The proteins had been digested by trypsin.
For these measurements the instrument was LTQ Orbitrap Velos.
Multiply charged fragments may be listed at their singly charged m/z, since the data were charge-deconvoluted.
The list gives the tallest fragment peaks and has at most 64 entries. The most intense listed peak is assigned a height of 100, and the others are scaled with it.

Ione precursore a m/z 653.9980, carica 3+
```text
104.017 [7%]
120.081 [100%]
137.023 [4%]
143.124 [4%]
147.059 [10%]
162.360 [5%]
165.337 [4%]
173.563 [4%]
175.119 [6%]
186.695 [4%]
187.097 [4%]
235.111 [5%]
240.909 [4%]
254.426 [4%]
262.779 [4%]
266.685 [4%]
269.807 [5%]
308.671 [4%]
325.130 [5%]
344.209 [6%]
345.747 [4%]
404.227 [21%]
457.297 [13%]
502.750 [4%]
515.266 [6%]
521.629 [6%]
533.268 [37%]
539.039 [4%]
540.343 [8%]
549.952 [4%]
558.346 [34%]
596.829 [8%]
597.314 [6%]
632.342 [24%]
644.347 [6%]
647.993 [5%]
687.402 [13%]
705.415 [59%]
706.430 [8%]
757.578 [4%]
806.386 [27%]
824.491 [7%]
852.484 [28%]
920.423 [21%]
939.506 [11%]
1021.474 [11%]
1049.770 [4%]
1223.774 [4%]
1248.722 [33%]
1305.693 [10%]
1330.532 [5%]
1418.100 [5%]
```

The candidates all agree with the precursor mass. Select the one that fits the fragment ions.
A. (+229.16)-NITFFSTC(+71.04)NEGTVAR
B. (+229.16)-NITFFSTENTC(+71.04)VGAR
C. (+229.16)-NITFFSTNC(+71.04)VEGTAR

C fits best.

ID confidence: 0.99
Peak identities:
175.12 y1
404.23 y4
533.27 y5
632.34 y6
806.39 y7
920.42 y8
1021.47 y9
344.21 b1
457.30 b2
558.35 b3
705.42 b4
852.48 b5
939.51 b6
687.40 b4-H2O
824.49 a5
647.99 precursor-H2O 3+
120.08 immonium F